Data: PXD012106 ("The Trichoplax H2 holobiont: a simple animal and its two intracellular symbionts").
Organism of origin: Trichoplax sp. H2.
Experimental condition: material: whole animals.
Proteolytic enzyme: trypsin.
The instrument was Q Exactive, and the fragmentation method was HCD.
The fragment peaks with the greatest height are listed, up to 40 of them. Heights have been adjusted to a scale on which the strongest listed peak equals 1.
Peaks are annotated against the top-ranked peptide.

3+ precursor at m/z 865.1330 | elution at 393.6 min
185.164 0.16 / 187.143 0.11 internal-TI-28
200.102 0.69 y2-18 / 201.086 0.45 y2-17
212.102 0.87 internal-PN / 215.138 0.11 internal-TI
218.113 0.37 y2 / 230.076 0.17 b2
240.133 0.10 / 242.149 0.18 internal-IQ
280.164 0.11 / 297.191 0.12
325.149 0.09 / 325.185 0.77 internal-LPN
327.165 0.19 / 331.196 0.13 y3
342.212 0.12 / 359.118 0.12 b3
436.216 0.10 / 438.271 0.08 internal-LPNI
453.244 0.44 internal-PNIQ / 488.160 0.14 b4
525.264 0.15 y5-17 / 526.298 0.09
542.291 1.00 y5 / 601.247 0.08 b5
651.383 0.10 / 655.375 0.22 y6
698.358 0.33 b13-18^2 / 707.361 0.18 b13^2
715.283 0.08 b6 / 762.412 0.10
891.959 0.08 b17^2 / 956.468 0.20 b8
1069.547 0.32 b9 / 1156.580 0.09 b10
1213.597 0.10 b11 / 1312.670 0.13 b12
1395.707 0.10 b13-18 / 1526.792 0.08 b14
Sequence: NDEELNKLLSGVTIAQGGVLPNIQA 0.99
Modified residues: none | Monoisotopic mass: 2592.3759 Da | Precursor error: +0.5 ppm | Explained intensity: 86% | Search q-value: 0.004